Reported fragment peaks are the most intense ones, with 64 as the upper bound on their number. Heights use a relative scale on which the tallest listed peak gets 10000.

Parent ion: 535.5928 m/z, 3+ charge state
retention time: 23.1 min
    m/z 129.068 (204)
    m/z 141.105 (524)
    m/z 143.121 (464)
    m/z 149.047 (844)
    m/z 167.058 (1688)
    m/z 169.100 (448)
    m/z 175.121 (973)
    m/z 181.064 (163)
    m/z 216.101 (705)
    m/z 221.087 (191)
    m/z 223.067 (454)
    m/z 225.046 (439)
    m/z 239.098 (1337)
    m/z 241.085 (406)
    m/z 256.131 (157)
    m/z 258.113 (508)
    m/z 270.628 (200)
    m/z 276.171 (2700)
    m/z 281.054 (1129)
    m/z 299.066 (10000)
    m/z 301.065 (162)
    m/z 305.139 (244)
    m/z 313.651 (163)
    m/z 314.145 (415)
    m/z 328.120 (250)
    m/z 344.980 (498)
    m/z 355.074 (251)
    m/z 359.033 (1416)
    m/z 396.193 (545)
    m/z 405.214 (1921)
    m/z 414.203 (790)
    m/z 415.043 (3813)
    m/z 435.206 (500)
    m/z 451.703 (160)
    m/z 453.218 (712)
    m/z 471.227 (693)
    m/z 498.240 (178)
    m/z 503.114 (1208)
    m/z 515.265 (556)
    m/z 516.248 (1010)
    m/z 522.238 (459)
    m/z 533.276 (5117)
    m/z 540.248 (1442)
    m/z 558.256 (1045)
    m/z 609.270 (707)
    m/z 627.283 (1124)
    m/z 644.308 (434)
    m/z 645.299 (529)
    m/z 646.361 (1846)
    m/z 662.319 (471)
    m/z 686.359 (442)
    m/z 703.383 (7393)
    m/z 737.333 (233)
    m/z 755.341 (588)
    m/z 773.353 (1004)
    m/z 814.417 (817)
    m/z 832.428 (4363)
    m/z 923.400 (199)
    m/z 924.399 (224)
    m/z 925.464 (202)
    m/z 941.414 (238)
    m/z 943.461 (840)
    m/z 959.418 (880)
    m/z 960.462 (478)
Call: PASGTGSSQEGLQETR
ID confidence: near certain
Other contenders: n/a
Molecular formula: C63H105N21O28 | Cleavages seen: 13 of 15 | Measured neutral mass: 1603.757 Da | Order not fixed by the main ion series: P1-A2, G4-T5
Peak annotations: 175.121: y1 | 276.171: y2 | 405.214: y3 | 533.276: y4 | 646.361: y5 | 703.383: y6 | 832.428: y7 | 169.100: b2 | 256.131: b3 | 414.203: b5 | 471.227: b6 | 558.256: b7 | 645.299: b8 | 773.353: b9 | 959.418: b11 | 515.265: y4-H2O | 516.248: y4-NH3 | 686.359: y6-NH3 | 814.417: y7-H2O | 943.461: y8-NH3 | 396.193: b5-H2O | 453.218: b6-H2O | 540.248: b7-H2O | 627.283: b8-H2O | 755.341: b9-H2O | 941.414: b11-H2O | 141.105: a2 | 216.101: SQ internal | 258.113: QE internal

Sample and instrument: Sample from Homo sapiens. The peptide ions were fragmented by HCD.